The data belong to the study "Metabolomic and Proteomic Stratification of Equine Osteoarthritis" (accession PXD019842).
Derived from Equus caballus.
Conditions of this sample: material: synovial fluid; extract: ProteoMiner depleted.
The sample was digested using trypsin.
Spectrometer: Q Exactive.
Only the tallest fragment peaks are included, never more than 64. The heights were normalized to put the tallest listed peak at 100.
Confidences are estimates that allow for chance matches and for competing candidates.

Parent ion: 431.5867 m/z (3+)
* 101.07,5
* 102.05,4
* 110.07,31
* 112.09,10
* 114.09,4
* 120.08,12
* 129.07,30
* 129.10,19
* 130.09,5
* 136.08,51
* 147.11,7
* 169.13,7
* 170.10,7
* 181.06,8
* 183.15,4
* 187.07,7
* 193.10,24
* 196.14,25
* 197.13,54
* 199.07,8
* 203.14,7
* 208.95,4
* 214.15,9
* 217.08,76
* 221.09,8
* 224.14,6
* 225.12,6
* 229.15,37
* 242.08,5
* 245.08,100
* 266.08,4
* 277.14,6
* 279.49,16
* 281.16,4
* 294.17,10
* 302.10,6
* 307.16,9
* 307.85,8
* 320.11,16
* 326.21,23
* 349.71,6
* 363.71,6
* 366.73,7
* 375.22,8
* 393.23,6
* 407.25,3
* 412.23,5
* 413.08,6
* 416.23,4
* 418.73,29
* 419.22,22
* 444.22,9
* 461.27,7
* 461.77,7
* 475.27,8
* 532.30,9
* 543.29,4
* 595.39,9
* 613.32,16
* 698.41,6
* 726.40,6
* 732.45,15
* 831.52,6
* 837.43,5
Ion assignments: y2 +PL = 229.15, y3 +P = 326.21, y5 +RL = 595.39, y6 +H = 732.45, y6^2 = 366.73, y7 +V = 831.52, y1-H2O = 114.09, b2-H2O = 224.14, b2-NH3 = 225.12, b3-H2O = 281.16, b4-H2O = 444.22, b5-H2O = 543.29, b7-NH3 = 837.43, b7-H2O^2 = 418.73, b7-NH3^2 = 419.22, b8-H2O^2 = 475.27, a1 = 101.07, a2 = 214.15, internal VHR = 393.23, internal HRL = 407.25, imm. H = 110.07, imm. R-NH3 = 112.09, imm. Y = 136.08
Candidate: QIGYVHRLPPL (99%)
Modified residues: none; Molecular formula: C61H97N17O14; Precursor error: -1.4 ppm; Matched intensity: 35%; Bond coverage: 5 of 10; Protein match: Histidine-rich glycoprotein (hrg, A0A915VF08); Protein positions: 438-448; Taxon: Equus caballus